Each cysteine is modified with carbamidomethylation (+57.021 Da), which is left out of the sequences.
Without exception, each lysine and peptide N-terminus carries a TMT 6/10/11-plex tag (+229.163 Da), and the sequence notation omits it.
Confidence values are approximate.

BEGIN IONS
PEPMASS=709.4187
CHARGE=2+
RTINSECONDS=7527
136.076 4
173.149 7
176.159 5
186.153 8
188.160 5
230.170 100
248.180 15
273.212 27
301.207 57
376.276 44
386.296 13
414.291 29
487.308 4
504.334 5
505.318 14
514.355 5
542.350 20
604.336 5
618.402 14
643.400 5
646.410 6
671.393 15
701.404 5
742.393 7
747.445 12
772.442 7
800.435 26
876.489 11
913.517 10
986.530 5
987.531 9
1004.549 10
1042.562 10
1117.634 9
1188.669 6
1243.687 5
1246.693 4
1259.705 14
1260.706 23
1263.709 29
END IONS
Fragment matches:
376.276 → y(1)
505.318 → y(2)
747.445 → y(4)
876.489 → y(5)
1004.549 → y(6)
1117.634 → y(7)
301.207 → b(1)
414.291 → b(2)
542.350 → b(3)
671.393 → b(4)
913.517 → b(6)
1042.562 → b(7)
487.308 → y(2)-H2O
986.530 → y(6)-H2O
273.212 → a(1)
386.296 → a(2)
514.355 → a(3)
643.400 → a(4)
230.170 → intact tag
Candidates, best first:
1. ALQEIEEK (prob. 70%)
2. ALQEEIEK (prob. 25%)
Precursor neutral mass: 1416.823 Da

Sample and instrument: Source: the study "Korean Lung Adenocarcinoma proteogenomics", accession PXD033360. Sample origin: Homo sapiens. Enzyme: trypsin. Mass spectrometer Q Exactive, fragmentation HCD.